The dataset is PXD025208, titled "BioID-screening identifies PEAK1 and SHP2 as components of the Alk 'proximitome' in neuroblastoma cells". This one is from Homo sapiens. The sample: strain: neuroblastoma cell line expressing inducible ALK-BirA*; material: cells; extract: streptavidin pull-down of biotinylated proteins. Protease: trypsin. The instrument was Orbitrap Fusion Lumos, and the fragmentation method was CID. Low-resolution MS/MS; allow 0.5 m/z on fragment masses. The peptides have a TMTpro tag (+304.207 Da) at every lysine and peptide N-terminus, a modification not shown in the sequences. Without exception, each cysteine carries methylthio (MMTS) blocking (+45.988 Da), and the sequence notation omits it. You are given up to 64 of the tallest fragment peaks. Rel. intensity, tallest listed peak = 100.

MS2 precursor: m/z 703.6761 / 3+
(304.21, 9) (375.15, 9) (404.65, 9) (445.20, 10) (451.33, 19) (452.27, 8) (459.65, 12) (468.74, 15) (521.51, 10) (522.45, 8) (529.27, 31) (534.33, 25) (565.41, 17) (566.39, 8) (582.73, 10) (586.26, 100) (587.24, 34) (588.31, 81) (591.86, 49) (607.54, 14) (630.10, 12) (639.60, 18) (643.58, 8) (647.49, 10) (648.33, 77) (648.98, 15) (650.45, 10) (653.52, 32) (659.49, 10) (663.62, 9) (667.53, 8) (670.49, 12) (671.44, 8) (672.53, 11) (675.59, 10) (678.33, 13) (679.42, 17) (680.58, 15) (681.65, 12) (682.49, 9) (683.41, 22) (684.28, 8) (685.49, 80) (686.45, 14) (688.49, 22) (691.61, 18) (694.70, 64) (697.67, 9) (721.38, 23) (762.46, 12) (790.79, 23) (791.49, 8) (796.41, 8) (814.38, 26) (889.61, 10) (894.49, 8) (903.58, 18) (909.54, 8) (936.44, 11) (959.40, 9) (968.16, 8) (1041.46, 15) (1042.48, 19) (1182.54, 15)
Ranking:
- SEEASQMDLLDGPGAER [99%]
Monoisotopic mass: 2108.0017 Da
Mass error: +2.3 ppm
Matched intensity: 44%
Source protein: ALK tyrosine kinase receptor (ALK, Q9UM73)
Protein's organism: Homo sapiens
Neutral mass: 2108.006 Da
Peptide ends: one end was not made by the enzyme
Order taken from the database: S1-E3, S5-Q6, L10-D11, P13-G14
Peak annotations: [(304.21, "y2"), (375.15, "y3"), (529.27, "y5"), (586.26, "y6"), (814.38, "y8"), (1042.48, "y10"), (694.70, "y13^2"), (650.45, "b3"), (721.38, "b4"), (936.44, "b6"), (1182.54, "b8"), (591.86, "b8^2"), (648.33, "b9^2"), (762.46, "b11^2"), (790.79, "b12^2"), (903.58, "b15^2"), (968.16, "b16^2"), (796.41, "y8-H2O"), (909.54, "y9-H2O"), (582.73, "b8-H2O^2"), (894.49, "b15-H2O^2"), (697.67, "prec-H2O^3")]